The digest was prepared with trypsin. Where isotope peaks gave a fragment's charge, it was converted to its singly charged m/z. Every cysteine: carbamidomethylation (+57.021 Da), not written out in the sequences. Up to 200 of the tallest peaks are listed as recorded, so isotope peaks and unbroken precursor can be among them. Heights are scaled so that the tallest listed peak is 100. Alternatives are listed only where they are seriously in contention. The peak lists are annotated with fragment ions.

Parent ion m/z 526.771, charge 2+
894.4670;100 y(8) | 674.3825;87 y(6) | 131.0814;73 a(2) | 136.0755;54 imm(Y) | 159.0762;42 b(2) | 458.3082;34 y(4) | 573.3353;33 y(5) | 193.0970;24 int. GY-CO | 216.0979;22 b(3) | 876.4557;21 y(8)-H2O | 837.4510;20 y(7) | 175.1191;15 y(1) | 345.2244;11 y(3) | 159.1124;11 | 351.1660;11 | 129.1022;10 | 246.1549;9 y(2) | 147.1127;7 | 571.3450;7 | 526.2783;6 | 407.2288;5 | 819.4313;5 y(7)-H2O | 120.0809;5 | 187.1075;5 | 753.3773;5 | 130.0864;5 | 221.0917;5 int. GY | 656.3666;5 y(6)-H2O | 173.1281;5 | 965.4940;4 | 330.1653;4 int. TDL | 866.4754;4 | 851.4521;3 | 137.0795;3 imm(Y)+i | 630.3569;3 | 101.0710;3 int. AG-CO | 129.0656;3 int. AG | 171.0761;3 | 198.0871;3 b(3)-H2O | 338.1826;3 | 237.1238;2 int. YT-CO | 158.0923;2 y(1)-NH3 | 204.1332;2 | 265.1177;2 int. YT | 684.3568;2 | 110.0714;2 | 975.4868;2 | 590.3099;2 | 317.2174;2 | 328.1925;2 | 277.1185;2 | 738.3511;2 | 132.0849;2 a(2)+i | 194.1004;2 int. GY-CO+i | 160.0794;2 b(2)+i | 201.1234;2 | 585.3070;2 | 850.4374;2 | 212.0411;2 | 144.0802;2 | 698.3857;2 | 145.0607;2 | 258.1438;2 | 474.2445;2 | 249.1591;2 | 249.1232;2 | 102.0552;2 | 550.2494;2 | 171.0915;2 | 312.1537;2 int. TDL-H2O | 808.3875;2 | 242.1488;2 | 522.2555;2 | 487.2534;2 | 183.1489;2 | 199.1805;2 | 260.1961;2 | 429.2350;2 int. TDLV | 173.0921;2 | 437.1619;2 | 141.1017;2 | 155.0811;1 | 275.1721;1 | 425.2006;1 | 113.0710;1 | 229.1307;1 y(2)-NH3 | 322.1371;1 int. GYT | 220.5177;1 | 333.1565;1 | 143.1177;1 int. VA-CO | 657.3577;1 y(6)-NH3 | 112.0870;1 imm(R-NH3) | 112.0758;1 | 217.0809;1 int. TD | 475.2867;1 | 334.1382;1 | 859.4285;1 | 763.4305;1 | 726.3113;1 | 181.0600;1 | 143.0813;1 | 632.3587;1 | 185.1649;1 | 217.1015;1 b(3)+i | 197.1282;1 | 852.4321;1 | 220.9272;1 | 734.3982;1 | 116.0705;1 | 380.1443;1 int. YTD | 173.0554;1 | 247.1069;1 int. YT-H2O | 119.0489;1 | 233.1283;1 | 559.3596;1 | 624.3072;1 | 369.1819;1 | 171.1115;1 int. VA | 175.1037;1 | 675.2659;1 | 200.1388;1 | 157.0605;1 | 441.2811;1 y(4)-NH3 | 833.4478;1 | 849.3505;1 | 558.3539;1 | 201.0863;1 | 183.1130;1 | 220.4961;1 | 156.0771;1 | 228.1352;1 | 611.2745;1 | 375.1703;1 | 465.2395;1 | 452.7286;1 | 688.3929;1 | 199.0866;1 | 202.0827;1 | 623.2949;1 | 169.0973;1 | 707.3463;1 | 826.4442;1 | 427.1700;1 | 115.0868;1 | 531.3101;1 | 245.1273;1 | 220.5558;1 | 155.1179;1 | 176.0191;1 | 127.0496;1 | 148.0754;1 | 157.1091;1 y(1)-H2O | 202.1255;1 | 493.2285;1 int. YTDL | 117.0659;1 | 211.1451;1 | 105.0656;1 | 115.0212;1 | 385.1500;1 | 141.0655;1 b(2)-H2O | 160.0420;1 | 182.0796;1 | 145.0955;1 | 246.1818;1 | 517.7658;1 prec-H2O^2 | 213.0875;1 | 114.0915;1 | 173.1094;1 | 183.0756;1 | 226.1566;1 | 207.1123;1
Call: SAGYTDLVAR
Confidence: very high
Modifications: none; Calculated monoisotopic mass: 1051.5298 Da; Explained intensity: 72%; Bond coverage: 8 of 9; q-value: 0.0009